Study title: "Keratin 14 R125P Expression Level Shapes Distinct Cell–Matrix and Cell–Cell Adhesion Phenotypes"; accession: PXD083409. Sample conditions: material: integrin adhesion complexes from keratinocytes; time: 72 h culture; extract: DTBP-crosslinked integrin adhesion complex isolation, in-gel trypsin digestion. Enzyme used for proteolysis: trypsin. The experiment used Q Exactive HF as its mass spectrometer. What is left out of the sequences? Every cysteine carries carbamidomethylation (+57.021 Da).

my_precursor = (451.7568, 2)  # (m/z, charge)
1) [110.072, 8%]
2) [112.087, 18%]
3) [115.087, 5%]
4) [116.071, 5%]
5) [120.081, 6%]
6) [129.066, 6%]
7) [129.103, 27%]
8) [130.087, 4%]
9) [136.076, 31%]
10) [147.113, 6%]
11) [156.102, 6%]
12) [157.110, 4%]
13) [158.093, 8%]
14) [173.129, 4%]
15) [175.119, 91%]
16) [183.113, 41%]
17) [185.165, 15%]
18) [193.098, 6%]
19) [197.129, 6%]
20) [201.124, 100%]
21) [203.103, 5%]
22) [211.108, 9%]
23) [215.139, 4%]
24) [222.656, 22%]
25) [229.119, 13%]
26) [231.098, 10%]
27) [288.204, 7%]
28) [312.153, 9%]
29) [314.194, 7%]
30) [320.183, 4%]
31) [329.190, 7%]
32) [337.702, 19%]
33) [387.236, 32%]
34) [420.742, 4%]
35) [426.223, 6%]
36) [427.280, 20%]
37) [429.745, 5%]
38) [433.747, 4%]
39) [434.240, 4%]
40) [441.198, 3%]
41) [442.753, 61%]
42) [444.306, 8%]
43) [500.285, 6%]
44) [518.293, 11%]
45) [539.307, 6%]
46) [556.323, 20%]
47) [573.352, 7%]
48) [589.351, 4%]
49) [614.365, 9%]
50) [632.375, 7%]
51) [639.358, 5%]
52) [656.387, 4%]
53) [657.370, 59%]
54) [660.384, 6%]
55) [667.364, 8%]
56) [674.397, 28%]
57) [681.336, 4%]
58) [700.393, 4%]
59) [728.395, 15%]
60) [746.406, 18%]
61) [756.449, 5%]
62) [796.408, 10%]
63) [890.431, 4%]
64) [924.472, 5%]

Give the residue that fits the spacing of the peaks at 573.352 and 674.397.
Taking the difference yields 101.045, in agreement with threonine (T), residue mass 101.048.

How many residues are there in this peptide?
7 residues in total.

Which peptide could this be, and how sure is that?
EVTELRR (prob. 99%)

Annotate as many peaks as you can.
ion	m/z
y(1)	175.119
y(3)	444.306
y(4)	573.352
y(5)	674.397
y(5)²⁺	337.702
y(6)²⁺	387.236
b(2)	229.119
b(6)	728.395
y(1)-H2O	157.110
y(1)-NH3	158.093
y(2)-NH3	314.194
y(3)-NH3	427.280
y(4)-NH3	556.323
y(5)-H2O	656.387
y(5)-NH3	657.370
y(5)-NH3²⁺	329.190
b(2)-H2O	211.108
b(3)-H2O	312.153
b(4)-H2O	441.198
a(2)	201.124
prec-H2O²⁺	442.753
int. TE-CO	203.103
int. TE	231.098
int. TELR	500.285
immonium R-NH3	112.087